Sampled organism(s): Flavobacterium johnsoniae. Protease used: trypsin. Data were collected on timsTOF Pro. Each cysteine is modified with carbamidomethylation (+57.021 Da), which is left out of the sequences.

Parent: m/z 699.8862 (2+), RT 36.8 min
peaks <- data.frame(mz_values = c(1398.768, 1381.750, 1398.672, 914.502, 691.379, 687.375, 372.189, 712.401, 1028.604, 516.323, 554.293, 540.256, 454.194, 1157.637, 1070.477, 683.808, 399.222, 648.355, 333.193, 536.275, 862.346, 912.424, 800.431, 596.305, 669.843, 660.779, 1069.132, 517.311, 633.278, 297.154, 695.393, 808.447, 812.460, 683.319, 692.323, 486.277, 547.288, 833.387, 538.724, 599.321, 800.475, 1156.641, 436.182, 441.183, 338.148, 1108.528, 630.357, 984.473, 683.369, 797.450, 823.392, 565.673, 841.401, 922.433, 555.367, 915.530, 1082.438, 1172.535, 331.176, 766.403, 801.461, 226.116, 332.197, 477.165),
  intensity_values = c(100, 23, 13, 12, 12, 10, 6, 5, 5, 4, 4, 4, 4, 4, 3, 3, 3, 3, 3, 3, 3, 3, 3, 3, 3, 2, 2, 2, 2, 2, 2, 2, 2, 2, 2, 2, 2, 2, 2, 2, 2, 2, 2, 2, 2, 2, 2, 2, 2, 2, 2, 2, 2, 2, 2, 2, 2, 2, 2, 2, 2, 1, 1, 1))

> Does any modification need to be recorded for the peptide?
None.

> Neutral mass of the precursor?
In daltons, 1397.758, from (m/z − 1.00728) × 2.

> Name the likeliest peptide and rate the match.
  NKEINLGNALQGK	99%

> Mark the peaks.
332.197 → y(3)
516.323 → y(5)
630.357 → y(6)
687.375 → y(7)
800.475 → y(8)
914.502 → y(9)
1156.641 → y(11)
372.189 → b(3)
599.321 → b(5)
712.401 → b(6)
226.116 → b(2)-17
691.379 → parent-17^2